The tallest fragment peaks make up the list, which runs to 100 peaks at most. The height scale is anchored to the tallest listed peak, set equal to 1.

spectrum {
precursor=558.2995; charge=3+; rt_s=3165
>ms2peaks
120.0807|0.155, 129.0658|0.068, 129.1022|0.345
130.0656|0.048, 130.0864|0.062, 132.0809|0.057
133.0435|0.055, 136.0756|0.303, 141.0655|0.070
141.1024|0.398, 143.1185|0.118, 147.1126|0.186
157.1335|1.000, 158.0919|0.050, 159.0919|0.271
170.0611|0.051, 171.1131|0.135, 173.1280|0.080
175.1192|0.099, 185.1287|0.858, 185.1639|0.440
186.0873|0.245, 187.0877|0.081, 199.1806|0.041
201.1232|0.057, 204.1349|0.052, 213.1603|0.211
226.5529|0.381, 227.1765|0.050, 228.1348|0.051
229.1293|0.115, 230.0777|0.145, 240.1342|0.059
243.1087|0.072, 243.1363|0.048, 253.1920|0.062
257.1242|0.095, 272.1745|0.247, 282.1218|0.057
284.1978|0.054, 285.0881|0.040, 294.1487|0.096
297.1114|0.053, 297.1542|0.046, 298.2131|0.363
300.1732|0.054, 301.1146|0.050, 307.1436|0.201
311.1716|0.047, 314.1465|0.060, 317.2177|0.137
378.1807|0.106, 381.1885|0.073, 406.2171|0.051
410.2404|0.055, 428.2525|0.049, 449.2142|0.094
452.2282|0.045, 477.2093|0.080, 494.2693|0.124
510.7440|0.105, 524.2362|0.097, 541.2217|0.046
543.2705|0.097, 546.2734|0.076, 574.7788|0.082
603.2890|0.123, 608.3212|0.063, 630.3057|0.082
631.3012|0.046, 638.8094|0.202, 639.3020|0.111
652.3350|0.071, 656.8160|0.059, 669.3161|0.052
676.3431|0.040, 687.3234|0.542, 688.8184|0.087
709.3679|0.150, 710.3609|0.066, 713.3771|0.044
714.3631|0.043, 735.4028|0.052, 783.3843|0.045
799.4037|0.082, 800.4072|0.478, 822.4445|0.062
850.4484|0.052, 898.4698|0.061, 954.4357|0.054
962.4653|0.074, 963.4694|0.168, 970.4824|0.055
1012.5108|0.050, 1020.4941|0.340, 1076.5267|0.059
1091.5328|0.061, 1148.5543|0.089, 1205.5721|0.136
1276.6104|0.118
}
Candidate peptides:
* AILVAGGAGYIGSHVC(+57.02)K (99%)
Molecular formula: C74H121N21O21S
Theoretical neutral mass: 1671.8767 Da
Cleavages seen: 15 of 16
Protein: UDP-glucose 4-epimerase (Ferpe_1485, H9UDG1)
Residues: 2-18
Order not shown by the fragments: A1-I2
Fragment matches:
157.1335: a2
185.1287: b2
687.3234: y6
800.4072: y7
185.1639: internal-LV-CO
298.2131: b3
129.1022: y1-H2O
1020.4941: y9
136.0756: immonium Y
186.0873: internal-AGG
213.1603: internal-LV
638.8094: y13++
307.1436: y2
147.1126: y1
963.4694: y8
1205.5721: y12
171.1131: internal-VA
603.2890: y12++
1276.6104: y13
143.1185: internal-VA-CO
510.7440: y9++
543.2705: y4
257.1242: internal-AGGA
1148.5543: y11
574.7788: y11++
630.3057: y5
546.2734: y10++
381.1885: internal-GSHV
243.1087: internal-GGAG
129.0658: internal-AG
130.0864: y1-NH3
1091.5328: y10
282.1218: internal-GSH
133.0435: immonium C(cam)
284.1978: internal-LVA
669.3161: y6-H2O
406.2171: y3
228.1348: internal-VAG
227.1765: internal-IL
783.3843: y7-NH3
199.1806: internal-IL-CO
Probably co-isolated: LWDNANYFKTEM(+15.99)K, charge 3, m/z 559.26; its peaks: y2 294.1487, b2 300.1732, y4 524.2362, y5 652.3350, y6 799.4037, y7 962.4653

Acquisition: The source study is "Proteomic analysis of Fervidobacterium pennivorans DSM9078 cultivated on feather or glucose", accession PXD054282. The sample material stems from Fervidobacterium pennivorans DSM 9078. Recorded for this sample: strain: DSM 9078; genome: CP003260. Proteins were digested with trypsin. The experiment used Orbitrap Exploris 480 as its mass spectrometer.